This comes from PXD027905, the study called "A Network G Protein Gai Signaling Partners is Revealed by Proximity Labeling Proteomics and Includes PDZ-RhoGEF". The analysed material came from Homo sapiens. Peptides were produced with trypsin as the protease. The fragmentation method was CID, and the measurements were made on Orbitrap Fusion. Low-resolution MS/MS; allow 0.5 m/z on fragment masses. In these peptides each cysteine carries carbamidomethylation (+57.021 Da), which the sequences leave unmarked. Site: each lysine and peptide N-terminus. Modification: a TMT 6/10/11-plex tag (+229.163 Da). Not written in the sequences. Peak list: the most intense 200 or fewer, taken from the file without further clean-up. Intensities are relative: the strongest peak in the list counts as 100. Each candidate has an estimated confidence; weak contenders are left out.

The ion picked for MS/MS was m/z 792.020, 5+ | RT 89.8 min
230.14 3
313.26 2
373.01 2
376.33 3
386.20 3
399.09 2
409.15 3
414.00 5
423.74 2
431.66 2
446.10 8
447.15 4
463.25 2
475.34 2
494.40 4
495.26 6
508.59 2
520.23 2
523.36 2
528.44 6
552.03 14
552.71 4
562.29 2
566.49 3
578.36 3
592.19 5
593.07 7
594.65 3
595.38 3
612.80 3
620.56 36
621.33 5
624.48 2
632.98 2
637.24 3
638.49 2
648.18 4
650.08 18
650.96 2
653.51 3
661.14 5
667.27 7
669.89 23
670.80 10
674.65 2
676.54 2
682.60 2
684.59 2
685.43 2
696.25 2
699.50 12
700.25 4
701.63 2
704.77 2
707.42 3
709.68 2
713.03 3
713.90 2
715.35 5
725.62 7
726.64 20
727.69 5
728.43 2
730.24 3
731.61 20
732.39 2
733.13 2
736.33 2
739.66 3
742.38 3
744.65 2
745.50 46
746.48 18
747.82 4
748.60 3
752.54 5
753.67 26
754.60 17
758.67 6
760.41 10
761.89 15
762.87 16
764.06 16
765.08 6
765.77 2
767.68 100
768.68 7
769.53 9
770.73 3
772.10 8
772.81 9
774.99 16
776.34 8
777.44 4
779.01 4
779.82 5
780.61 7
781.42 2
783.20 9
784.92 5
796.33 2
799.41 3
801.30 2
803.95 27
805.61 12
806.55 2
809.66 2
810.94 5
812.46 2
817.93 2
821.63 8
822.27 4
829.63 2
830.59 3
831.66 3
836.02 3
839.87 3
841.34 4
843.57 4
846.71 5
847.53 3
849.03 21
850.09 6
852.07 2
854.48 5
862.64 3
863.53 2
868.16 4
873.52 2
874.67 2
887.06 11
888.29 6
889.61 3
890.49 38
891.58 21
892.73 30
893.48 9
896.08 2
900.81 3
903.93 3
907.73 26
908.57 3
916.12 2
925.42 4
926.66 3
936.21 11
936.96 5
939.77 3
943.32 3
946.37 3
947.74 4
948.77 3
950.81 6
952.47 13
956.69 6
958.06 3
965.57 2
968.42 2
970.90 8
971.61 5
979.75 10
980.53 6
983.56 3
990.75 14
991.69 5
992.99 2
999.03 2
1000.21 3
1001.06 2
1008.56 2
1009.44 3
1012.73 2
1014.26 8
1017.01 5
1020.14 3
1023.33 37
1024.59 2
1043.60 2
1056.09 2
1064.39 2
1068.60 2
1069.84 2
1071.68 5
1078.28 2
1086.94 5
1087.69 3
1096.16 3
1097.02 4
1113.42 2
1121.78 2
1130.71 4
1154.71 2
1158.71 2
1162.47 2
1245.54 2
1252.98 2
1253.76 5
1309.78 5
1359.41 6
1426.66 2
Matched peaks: y1 +K = 376.33; y5 = 745.50; y6^2 +K = 552.03; y7^2 +H = 620.56; y8^2 +V = 669.89; y9^2 +L = 726.64; y11^2 +SA = 805.61; y12^2 +S = 849.03; y13^2 +S = 892.73; y19^3 = 772.81; y22^3 +VED = 887.06; y25^3 +PVD = 990.75; b3 +LNA = 528.44; b6 +PQH = 890.49; b6^2 = 446.10; b10^2 = 650.08; b11^2 +V = 699.50; b12^2 +E = 764.06; b13^2 +D = 821.63; b15^2 +GD = 907.73; b16^2 +G = 936.21; b17^2 +S = 979.75; b18^2 +S = 1023.33; b18-H2O^2 = 1014.26; b5 or y18^3 = 753.67; b26^3 or y24-H2O^3 = 952.47; y5 isotope = 746.48; b6 isotope = 891.58
Best hit: LNAPQHPPVDVEDGDGSSQSSSALVHKPSANK, 99%
Monoisotopic mass: 3955.0644 Da; Cleavages seen: 20 of 31; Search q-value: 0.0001; Protein match: Junctophilin-1 (JPH1, Q9HDC5); Position in protein: 557-588; Measured neutral mass: 3955.064 Da